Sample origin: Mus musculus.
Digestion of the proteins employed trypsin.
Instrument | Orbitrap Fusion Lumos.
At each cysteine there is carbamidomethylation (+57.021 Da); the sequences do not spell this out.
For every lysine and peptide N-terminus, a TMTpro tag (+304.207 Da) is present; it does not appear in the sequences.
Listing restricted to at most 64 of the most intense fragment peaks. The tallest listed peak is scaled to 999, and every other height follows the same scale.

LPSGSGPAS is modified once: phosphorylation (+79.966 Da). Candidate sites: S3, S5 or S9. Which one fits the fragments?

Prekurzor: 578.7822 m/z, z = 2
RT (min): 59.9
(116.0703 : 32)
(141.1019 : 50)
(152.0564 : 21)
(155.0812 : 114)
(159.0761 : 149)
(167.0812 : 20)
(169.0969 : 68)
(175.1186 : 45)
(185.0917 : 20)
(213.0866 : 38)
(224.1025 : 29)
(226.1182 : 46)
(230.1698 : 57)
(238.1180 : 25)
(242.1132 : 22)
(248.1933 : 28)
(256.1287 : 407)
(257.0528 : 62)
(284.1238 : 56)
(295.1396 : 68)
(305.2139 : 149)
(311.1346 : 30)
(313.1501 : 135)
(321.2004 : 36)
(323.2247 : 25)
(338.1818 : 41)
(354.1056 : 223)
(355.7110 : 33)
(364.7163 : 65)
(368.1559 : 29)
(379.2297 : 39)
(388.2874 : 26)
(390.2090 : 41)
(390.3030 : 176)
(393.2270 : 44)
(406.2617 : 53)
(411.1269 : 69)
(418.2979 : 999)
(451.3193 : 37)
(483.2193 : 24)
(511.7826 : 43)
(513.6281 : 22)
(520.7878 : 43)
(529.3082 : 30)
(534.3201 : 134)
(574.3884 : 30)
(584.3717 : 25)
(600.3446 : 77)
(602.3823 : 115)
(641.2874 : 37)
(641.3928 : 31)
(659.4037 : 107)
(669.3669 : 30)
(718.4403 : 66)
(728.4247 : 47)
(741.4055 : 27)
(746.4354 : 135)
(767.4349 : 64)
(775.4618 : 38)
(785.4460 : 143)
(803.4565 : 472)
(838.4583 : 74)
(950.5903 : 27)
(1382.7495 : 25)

Modification at S9 explains y3 at 354.1056, b5 at 746.4354 and b6 at 803.4565; modification at S5 does not. y3 at 354.1056, b5 at 746.4354 and b6 at 803.4565 can be matched with the modification on S9, but not with it on S3. S9 is the site: LPSGSGPAS[Phospho].

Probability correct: 0.99
What each peak is:
- 141.1019: internal-PA-CO
- 155.0812: internal-GP
- 159.0761: y2-H3PO4
- 167.0812: internal-PS-H2O
- 169.0969: internal-PA
- 185.0917: internal-PS
- 224.1025: internal-PSG-H2O
- 226.1182: internal-GPA
- 242.1132: internal-PSG
- 256.1287: y3-H3PO4
- 257.0528: y2
- 305.2139: whole tag
- 313.1501: y4-H3PO4
- 354.1056: y3
- 390.3030: a1
- 411.1269: y4
- 418.2979: b1
- 483.2193: internal-PSGSGP
- 574.3884: a3
- 584.3717: b3-H2O
- 602.3823: b3
- 641.2874: y8-H3PO4
- 641.3928: b4-H2O
- 659.4037: b4
- 718.4403: a5
- 728.4247: b5-H2O
- 746.4354: b5
- 775.4618: a6
- 785.4460: b6-H2O
- 803.4565: b6